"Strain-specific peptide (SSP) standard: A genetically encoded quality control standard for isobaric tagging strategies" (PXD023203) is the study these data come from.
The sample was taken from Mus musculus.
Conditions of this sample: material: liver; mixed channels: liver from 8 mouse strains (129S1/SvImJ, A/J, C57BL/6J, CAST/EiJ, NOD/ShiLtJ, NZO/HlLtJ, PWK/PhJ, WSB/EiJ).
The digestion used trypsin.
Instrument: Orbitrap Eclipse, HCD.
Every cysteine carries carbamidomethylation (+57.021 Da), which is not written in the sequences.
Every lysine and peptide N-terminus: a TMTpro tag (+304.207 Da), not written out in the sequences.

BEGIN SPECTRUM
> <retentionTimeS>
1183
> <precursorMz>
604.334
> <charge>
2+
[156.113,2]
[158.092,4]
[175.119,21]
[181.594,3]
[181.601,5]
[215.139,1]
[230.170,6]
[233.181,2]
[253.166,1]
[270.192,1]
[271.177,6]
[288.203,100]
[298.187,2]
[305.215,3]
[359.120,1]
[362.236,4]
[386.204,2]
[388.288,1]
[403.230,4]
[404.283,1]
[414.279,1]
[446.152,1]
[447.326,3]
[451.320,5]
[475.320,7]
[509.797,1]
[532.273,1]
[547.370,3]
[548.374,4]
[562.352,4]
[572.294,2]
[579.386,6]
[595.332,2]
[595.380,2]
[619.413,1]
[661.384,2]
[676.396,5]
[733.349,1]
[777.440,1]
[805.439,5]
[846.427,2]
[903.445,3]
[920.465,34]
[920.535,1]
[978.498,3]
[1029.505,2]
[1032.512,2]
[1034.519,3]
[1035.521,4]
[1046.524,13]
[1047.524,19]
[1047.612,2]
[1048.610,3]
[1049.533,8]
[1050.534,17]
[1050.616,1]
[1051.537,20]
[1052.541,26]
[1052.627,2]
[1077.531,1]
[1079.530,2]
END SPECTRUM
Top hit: GLSNEDIR (secure)
Bond coverage: 7 of 7
Protein: Cytochrome P450 CYP4F13 (Cyp4f13, Q99N19)
Species: Mus musculus
Observed mass: 1206.653 Da
Order taken from the database: none
What each peak is: y1-NH3 = 158.092, y1 = 175.119, y2-H2O = 270.192, y2-NH3 = 271.177, y2 = 288.203, cleaved tag = 305.215, internal NED = 359.120, b1 = 362.236, y3-NH3 = 386.204, y3 = 403.230, internal SNED = 446.152, a2 = 447.326, b2 = 475.320, y4 = 532.273, b3 = 562.352, p-H2O²⁺ = 595.332, b4 = 676.396, y6 = 733.349, a5 = 777.440, b5 = 805.439, y7 = 846.427, b6-NH3 = 903.445, b6 = 920.465